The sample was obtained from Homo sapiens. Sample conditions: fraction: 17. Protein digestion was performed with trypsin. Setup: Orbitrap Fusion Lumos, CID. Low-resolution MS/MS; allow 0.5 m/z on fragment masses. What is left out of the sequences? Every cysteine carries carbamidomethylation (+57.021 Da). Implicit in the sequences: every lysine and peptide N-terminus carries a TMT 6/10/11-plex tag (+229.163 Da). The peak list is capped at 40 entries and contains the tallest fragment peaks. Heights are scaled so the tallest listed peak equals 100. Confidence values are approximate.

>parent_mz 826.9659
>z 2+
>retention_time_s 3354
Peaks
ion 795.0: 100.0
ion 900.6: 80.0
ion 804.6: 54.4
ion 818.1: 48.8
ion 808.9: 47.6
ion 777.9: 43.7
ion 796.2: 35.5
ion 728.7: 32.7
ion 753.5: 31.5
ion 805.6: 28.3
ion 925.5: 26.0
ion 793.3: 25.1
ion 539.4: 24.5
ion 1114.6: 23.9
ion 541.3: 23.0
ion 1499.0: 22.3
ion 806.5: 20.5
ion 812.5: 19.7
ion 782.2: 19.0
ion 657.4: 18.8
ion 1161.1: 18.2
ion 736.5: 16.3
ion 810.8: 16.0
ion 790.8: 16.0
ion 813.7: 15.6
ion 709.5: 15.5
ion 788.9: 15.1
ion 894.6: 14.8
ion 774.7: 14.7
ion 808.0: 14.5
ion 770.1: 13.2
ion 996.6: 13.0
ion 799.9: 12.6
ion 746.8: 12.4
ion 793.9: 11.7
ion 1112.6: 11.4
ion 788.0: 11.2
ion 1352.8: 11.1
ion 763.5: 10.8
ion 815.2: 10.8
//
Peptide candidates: {"AVEQASEAVYK": "near certain, 99%"}
Modified residues: only the fixed ones | Formula: C68[13C]8H123N15[15N]2O23 | Precursor mass error: -0.9 ppm | Cleavages seen: 5 of 10 | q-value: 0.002 | Protein's organism: Homo sapiens | Neutral mass: 1651.917 Da | Termini: one end was not made by the enzyme | Stretches of unproven order: V2-Q4, S6-E7, A8-V9, Y10-K11
Ion assignments: 539.4 y2, 657.4 b4, 709.5 y4, 818.1 parent-H2O^2, 925.5 y6, 996.6 y7, 1114.6 b9, 1352.8 y10